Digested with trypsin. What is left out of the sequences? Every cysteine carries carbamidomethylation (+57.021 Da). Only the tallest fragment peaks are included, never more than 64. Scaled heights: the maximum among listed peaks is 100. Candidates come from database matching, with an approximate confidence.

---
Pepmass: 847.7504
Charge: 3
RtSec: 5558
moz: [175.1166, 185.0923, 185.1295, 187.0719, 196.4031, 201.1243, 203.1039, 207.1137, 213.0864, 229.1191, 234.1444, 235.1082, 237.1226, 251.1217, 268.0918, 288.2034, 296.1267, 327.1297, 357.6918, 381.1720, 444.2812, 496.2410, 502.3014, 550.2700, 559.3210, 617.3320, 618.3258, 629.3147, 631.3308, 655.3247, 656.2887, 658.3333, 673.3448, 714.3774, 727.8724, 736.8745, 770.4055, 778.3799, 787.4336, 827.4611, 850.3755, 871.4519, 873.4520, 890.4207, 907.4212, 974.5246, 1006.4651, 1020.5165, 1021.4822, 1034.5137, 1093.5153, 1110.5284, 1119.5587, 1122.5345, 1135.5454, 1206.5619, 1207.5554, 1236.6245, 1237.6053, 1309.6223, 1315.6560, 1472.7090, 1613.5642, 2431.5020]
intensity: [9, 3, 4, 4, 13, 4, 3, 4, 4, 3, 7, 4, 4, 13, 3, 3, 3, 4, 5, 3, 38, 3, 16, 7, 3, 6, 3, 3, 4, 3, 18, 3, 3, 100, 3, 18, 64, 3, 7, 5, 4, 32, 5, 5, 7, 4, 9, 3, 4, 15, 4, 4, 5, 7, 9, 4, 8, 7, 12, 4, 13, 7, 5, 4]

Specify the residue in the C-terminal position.
That is lysine (K).

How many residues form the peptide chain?
23 residues in total.

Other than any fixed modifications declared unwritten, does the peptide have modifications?
None.

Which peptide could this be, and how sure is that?
1. MFTGIVEEIGEVTTYTPNDPLSK 0.99

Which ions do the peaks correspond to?
234.14 y2; 251.12 a2; 327.13 PND internal; 444.28 y4; 550.27 b5; 631.33 b6-H2O; 673.34 y6; 770.41 y7; 778.38 b7; 871.45 y8; 907.42 b8; 1020.52 b9; 1034.51 y9; 1135.55 y10; 1206.56 b11; 1236.62 y11

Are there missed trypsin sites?
No missed sites.

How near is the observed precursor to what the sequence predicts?
The error is -2.5 ppm relative to the theoretical m/z of 847.7525.

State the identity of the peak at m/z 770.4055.
m/z 770.4055 represents y7, namely the last 7 residues (PNDPLSK), charge 1+.